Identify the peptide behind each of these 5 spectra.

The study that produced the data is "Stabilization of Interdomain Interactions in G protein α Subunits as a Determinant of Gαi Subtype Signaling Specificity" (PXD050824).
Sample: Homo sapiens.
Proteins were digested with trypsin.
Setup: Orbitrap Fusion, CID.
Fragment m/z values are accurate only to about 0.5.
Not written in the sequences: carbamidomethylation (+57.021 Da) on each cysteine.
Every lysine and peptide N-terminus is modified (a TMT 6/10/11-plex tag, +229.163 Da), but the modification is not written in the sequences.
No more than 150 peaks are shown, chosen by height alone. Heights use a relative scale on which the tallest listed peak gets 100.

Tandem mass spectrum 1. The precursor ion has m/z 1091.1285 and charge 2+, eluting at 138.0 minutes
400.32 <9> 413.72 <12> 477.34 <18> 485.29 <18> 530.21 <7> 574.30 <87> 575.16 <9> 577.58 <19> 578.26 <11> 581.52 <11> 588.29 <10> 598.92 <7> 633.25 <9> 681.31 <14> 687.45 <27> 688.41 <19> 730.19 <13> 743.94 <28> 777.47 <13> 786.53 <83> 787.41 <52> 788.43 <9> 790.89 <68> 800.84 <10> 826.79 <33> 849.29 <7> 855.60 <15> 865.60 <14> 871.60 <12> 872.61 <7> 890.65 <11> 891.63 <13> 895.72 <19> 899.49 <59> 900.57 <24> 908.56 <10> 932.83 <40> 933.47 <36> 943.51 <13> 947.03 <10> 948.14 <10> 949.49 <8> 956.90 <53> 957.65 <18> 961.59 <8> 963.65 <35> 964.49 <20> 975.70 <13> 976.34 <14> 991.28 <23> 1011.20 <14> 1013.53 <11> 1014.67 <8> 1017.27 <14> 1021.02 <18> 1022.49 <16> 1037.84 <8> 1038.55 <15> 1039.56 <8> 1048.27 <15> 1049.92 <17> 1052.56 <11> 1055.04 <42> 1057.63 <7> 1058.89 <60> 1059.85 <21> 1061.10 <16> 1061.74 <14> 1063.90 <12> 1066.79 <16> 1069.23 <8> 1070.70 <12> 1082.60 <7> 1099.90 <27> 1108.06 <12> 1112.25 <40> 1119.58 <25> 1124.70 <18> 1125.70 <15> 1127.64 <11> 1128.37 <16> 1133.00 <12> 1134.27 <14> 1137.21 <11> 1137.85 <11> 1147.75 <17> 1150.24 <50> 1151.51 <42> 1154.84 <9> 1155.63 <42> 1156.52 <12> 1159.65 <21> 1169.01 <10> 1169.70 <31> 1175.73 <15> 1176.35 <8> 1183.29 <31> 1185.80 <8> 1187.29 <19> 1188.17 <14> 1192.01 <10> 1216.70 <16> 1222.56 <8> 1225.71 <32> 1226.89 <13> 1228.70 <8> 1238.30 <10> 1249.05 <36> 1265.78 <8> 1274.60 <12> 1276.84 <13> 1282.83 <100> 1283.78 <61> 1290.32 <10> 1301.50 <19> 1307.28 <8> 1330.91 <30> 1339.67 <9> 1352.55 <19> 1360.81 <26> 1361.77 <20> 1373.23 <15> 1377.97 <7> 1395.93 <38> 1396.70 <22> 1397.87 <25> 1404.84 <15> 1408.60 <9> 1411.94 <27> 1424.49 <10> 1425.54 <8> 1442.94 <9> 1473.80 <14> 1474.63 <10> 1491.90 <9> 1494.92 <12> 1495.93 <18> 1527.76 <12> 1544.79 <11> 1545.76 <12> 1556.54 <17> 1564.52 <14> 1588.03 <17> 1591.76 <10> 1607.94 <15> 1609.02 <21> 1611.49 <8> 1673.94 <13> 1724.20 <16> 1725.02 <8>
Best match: TQDIVLGTSFLSINSK, 0.99
Chemical formula: C92[13C]8H167N21[15N]2O30
Bond coverage: 11 of 15
Measured neutral mass: 2180.242 Da
Ion assignments: 577.58 is y_3; 777.47 is y_5; 890.65 is y_6; 1037.84 is y_7; 1124.70 is y_8; 1225.71 is y_9; 1282.83 is y_10; 1395.93 is y_11; 1494.92 is y_12; 1607.94 is y_13; 574.30 is b_3; 687.45 is b_4; 786.53 is b_5; 899.49 is b_6; 1057.63 is b_8; 1404.84 is b_11; 1491.90 is b_12; 1377.97 is y_11-H2O; 1127.64 is b_9-NH3; 1473.80 is b_12-H2O; 1588.03 is b_13-NH3; 871.60 is a_6; 575.16 is b_3 isotope; 787.41 is b_5 isotope; 900.57 is b_6 isotope; 1125.70 is y_8 isotope; 1226.89 is y_9 isotope; 1283.78 is y_10 isotope; 1474.63 is b_12-H2O isotope

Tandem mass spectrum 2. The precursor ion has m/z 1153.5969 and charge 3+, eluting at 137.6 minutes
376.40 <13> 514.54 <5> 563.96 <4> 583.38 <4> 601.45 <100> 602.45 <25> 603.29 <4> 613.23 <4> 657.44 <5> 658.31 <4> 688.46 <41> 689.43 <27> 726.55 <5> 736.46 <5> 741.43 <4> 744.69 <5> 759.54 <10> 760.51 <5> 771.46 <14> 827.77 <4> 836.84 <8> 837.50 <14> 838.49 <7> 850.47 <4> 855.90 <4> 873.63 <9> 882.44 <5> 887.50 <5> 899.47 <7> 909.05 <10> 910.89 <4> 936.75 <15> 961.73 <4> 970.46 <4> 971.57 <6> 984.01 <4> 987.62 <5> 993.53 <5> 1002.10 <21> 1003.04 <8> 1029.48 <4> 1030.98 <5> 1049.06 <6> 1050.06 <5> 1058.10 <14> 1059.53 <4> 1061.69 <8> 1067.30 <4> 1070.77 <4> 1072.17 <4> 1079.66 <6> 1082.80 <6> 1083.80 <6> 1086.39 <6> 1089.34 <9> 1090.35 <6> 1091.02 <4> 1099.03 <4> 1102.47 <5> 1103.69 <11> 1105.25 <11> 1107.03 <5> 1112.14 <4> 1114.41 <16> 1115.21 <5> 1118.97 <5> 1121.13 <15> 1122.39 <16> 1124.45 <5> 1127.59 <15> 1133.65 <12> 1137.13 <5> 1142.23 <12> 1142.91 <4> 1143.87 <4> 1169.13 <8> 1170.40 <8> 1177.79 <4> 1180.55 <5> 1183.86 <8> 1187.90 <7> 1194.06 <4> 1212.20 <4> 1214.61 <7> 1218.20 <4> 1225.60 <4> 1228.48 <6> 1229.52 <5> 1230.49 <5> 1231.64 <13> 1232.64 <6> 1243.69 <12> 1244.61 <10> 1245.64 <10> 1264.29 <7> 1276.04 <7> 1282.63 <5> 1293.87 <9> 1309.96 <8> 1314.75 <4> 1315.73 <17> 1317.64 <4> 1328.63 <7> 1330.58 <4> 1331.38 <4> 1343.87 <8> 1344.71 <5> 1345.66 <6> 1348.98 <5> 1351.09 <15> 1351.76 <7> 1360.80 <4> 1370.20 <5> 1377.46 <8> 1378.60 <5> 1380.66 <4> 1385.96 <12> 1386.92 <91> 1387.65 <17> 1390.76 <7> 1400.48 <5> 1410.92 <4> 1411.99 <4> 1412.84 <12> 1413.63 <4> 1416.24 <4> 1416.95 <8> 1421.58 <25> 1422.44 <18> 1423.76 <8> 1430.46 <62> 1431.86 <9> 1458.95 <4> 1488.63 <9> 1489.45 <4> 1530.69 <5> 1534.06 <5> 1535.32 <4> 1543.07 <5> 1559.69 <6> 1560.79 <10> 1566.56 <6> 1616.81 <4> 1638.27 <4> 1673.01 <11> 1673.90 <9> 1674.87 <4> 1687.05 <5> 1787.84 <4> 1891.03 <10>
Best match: VEEPSQCLASGTAISELIIEDNNASPQK, 0.99
Chemical formula: C141[13C]8H246N36[15N]2O53S
Bond coverage: 15 of 27
Measured neutral mass: 3457.769 Da
Ion assignments: 376.40 is y_1; 601.45 is y_3; 688.46 is y_4; 759.54 is y_5; 873.63 is y_6; 987.62 is y_7; 1231.64 is y_9; 771.46 is b_5; 899.47 is b_6; 1059.53 is b_7; 1243.69 is b_9; 1387.65 is b_11; 1488.63 is b_12; 1673.01 is b_14; 1058.10 is b_18²⁺; 1293.87 is b_22²⁺; 1351.09 is b_23²⁺; 583.38 is y_3-H2O; 1214.61 is y_9-NH3; 882.44 is b_6-NH3; 1377.46 is b_24-H2O²⁺; 602.45 is y_3 isotope; 760.51 is y_5 isotope; 1232.64 is y_9 isotope; 1244.61 is b_9 isotope; 1489.45 is b_12 isotope; 1673.90 is b_14 isotope

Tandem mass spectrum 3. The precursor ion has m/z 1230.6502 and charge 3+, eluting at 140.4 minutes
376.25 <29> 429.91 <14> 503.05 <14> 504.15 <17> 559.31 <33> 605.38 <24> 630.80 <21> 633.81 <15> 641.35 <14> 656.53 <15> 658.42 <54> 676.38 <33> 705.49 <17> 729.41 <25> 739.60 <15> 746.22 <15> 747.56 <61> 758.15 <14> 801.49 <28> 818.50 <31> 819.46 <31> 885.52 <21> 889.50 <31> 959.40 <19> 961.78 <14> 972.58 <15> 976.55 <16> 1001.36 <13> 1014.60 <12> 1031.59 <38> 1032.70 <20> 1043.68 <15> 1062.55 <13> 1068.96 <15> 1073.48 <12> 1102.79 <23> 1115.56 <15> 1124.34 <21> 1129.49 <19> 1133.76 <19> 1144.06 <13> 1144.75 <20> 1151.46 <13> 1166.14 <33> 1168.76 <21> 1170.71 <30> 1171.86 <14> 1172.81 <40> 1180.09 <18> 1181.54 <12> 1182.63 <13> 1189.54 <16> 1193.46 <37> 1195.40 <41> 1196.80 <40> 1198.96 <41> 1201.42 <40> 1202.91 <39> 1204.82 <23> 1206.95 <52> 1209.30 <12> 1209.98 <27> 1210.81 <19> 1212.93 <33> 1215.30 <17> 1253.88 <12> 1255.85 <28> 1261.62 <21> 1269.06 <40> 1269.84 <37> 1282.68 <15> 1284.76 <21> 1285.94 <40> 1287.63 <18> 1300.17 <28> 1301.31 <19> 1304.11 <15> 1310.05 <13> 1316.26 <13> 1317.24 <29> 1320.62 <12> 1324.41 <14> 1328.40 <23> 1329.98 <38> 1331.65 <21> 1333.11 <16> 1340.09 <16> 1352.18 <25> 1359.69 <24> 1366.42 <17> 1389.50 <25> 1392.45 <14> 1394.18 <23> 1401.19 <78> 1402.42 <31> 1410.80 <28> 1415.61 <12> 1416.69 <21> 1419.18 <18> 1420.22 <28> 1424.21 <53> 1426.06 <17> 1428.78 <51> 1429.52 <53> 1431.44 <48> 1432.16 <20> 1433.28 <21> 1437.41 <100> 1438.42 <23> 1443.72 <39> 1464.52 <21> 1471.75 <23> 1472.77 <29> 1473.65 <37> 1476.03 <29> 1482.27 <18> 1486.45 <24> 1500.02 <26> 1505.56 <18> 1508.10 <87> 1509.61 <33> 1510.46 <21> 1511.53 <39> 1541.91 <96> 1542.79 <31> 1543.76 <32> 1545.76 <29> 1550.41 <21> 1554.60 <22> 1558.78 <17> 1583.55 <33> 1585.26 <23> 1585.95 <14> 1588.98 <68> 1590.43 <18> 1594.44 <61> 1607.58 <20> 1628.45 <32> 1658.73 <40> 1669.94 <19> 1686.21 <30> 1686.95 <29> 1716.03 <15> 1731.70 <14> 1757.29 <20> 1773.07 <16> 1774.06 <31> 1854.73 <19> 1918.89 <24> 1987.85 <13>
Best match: MVVPTQSAQGTVIGSSPQMSGMAALAAAAAATQK, 0.90
Chemical formula: C151[13C]8H271N41[15N]2O50S3
Bond coverage: 18 of 33
Measured neutral mass: 3688.929 Da
Ion assignments: 376.25 is y_1; 605.38 is y_3; 676.38 is y_4; 747.56 is y_5; 818.50 is y_6; 889.50 is y_7; 1031.59 is y_9; 1144.75 is y_10; 1181.54 is y_23²⁺; 1324.41 is y_26²⁺; 1359.69 is y_27²⁺; 559.31 is b_3; 656.53 is b_4; 885.52 is b_6; 972.58 is b_7; 1043.68 is b_8; 1428.78 is b_12; 1541.91 is b_13; 1773.07 is b_16; 1202.91 is b_22²⁺; 1401.19 is b_27²⁺; 1508.10 is b_30²⁺; 801.49 is y_6-NH3; 1014.60 is y_9-NH3; 1410.80 is b_12-H2O; 1392.45 is b_27-H2O²⁺; 1329.98 is b_11 or b_25²⁺; 1032.70 is y_9 isotope; 1542.79 is b_13 isotope

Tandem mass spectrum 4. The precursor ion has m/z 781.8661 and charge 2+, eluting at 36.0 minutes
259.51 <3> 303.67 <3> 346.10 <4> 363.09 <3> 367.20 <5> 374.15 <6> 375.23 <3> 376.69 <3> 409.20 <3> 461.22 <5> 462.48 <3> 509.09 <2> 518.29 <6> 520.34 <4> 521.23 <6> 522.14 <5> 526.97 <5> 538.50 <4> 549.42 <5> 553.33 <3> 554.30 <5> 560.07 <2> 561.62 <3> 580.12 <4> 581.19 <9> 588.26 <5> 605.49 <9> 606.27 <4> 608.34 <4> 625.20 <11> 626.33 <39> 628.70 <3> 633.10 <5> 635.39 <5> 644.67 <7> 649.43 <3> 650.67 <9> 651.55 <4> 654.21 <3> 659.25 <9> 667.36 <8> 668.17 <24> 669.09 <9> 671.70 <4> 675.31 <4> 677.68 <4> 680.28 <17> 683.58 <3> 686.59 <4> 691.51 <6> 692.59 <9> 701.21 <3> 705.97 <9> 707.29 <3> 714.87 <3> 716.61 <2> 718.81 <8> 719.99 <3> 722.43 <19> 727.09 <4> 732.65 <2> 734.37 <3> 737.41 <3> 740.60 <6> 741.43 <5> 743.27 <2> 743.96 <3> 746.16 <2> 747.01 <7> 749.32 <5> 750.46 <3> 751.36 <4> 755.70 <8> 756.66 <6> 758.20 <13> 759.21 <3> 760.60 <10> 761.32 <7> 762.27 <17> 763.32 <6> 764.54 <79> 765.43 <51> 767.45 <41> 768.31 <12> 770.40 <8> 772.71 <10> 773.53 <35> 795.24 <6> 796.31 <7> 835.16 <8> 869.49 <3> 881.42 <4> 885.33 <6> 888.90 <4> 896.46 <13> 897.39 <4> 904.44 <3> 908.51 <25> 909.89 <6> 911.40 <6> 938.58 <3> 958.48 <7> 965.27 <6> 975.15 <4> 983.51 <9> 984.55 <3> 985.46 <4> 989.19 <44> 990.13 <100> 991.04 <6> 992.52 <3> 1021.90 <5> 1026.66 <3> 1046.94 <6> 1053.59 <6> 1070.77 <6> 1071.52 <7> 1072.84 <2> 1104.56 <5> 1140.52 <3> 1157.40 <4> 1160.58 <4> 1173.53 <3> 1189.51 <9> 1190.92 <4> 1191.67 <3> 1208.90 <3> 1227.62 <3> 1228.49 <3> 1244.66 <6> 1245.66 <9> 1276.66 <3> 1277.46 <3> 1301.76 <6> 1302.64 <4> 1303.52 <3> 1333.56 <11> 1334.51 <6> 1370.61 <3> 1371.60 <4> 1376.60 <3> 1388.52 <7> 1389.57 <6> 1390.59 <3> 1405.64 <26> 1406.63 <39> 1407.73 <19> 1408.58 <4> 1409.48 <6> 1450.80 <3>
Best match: GSSGSYQSSSSGSR, 0.90
Chemical formula: C58[13C]4H100N19[15N]O27
Bond coverage: 8 of 13
Measured neutral mass: 1561.718 Da
Ion assignments: 667.36 is y_7; 958.48 is y_9; 1189.51 is y_12; 1276.66 is y_13; 461.22 is b_3; 518.29 is b_4; 605.49 is b_5; 896.46 is b_7; 983.51 is b_8; 1244.66 is b_11; 1053.59 is b_9-NH3; 1140.52 is b_10-NH3; 1227.62 is b_11-NH3; 1370.61 is b_13-H2O; 1371.60 is b_13-NH3; 772.71 is prec-H2O²⁺; 897.39 is b_7 isotope; 984.55 is b_8 isotope

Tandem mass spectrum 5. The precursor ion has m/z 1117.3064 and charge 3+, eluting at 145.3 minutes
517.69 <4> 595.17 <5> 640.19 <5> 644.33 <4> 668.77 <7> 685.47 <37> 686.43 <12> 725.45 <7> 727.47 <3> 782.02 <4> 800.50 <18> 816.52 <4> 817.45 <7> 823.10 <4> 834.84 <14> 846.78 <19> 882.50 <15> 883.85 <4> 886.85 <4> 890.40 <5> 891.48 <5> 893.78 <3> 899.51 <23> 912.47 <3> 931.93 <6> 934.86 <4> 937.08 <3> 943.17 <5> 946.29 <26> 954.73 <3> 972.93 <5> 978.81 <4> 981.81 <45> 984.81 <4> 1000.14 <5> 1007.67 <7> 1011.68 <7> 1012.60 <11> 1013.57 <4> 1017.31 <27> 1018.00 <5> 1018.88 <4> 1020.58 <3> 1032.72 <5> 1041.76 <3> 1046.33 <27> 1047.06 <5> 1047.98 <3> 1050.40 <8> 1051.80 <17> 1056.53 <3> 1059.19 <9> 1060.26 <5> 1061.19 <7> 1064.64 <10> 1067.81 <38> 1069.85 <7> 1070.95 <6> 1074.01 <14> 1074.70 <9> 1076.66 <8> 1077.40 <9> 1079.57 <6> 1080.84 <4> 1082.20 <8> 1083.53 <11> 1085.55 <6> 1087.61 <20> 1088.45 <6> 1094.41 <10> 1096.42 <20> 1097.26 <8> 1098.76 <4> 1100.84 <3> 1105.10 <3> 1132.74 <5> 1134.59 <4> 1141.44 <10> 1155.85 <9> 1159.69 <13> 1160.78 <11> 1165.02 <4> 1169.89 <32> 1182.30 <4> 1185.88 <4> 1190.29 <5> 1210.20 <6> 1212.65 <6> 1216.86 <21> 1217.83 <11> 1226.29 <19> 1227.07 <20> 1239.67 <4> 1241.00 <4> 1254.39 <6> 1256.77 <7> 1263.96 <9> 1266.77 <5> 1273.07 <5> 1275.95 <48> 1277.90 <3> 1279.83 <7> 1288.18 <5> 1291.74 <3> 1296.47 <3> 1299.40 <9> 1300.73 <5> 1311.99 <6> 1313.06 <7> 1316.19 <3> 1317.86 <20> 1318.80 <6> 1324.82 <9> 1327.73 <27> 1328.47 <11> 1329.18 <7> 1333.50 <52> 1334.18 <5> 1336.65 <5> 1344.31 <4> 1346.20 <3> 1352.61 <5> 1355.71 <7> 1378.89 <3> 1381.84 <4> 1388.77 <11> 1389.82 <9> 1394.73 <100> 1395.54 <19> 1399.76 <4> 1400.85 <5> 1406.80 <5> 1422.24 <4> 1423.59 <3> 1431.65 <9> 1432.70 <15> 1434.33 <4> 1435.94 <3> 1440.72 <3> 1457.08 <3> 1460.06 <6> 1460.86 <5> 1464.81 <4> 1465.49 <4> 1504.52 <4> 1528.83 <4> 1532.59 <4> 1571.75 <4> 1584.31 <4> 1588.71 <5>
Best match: IGLVRPGTALELLEAQAATGFIVDPVSNLR, 0.99
Chemical formula: C148[13C]4H254N39[15N]O44
Bond coverage: 11 of 29
Measured neutral mass: 3348.897 Da
Ion assignments: 685.47 is y_6; 800.50 is y_7; 899.51 is y_8; 1012.60 is y_9; 1159.69 is y_10; 1216.86 is y_11; 1317.86 is y_12; 1388.77 is y_13; 846.78 is b_14²⁺; 946.29 is b_16²⁺; 981.81 is b_17²⁺; 1017.31 is b_18²⁺; 1067.81 is b_19²⁺; 1096.42 is b_20²⁺; 1169.89 is b_21²⁺; 1226.29 is b_22²⁺; 1275.95 is b_23²⁺; 1333.50 is b_24²⁺; 1431.65 is b_26²⁺; 1076.66 is b_9-H2O; 882.50 is y_8-NH3 or b_15²⁺; 686.43 is y_6 isotope; 1013.57 is y_9 isotope; 1160.78 is y_10 isotope; 1217.83 is y_11 isotope; 1389.82 is y_13 isotope